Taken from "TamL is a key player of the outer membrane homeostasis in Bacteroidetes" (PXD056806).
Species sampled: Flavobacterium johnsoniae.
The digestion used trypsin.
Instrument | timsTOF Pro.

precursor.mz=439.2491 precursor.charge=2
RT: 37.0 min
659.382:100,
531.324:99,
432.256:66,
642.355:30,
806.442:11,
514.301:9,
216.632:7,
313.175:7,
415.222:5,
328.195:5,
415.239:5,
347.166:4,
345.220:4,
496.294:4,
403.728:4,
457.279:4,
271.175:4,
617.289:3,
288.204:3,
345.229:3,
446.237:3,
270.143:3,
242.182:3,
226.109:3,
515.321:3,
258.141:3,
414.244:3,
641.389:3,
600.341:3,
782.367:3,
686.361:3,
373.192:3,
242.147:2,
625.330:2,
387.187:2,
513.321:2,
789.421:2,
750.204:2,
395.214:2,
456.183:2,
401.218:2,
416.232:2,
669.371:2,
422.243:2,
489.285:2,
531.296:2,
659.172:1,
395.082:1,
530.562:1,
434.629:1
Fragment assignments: 659.38 y6, 531.32 y5, 432.26 y4, 642.36 y6-NH3, 806.44 y7, 514.30 y5-NH3, 216.63 y4^2+, 415.22 y4-NH3, 328.20 y3-NH3, 347.17 b3, 345.22 y3, 403.73 y7^2+, 271.18 y2-NH3, 288.20 y2, 446.24 b4, 414.24 y4-H2O, 686.36 b7-NH3, 513.32 y5-H2O, 789.42 y7-NH3, 395.21 y7-NH3^2+
Plausible peptides:
1. AFQVSGIR | 99%
Calculated monoisotopic mass: 876.4818 Da; Error: +2.2 ppm; Backbone bonds with an ion: 6 of 7; Observed mass: 876.484 Da